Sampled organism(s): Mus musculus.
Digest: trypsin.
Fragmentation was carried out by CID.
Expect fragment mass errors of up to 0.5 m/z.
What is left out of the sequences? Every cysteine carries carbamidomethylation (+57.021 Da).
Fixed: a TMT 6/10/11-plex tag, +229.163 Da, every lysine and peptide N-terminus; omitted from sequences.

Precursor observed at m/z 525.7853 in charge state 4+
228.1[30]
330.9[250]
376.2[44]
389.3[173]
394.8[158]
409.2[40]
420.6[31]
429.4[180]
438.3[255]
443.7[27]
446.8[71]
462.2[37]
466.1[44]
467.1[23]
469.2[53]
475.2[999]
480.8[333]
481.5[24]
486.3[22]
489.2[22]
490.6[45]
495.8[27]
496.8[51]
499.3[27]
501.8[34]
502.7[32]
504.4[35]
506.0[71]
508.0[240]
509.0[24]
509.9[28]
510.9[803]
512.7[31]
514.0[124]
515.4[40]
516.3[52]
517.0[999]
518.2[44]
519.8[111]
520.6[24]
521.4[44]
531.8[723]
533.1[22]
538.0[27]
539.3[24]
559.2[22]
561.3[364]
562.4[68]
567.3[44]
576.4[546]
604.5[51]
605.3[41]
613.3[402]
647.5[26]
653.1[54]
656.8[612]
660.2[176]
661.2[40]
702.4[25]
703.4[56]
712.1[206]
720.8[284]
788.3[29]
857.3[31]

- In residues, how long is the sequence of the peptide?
  14 residues long.

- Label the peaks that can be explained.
  330.9,b4(2+)
376.2,y1
389.3,y4(2+)
394.8,b5(2+)
438.3,y9(3+) or b6(2+)
462.2,b2
475.2,y6(2+) or y10-H2O(3+)
510.9,b7-H2O(2+)
514.0,y11(3+)
519.8,b7(2+)
531.8,y7(2+)
539.3,y2
561.3,b3
562.4,b3+i
576.4,b8(2+)
613.3,y8(2+)
656.8,y9(2+)
660.2,b4
661.2,b4+i
712.1,y10-H2O(2+)
720.8,y10(2+)

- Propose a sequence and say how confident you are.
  {"MTVVQSYLGDTHYK": "99%"}

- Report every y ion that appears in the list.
  y1, y2, y4, y7, y8, y9, y10 and y11.

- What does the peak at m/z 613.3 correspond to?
  The peak at m/z 613.3 is y8(2+): the last 8 residues (YLGDTHYK), charge 2+.

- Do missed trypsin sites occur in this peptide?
  None were missed.

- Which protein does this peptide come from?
  Calcium-transporting ATPase (Atp2b3, Q0VF55), residues 483 to 496.